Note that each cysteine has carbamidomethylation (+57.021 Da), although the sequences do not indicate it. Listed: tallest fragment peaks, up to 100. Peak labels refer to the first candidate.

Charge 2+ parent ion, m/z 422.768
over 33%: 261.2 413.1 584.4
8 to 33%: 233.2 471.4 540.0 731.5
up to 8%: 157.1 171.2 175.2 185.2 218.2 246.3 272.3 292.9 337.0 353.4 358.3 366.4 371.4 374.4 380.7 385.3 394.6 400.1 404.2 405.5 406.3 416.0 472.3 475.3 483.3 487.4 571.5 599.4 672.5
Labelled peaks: 358.3 (y3); 471.4 (y4); 584.4 (y5); 731.5 (y6); 261.2 (b2); 374.4 (b3); 487.4 (b4); 233.2 (a2); 472.3 (y4 iso1)
Potential peptides:
* IFIINPK [95%]
Modified residues: none; Intensity explained: 57%; Precursor neutral mass: 843.521 Da; Order not shown by the fragments: N5-K7

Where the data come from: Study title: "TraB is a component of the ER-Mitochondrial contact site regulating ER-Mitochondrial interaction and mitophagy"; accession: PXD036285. Sample: Arabidopsis thaliana. Sample details: material: cell suspension culture; strain: PSB-D. Proteins were proteolysed with trypsin. Data were collected on LTQ Orbitrap Velos. Fragment masses are of low resolution, good to about 0.5 m/z.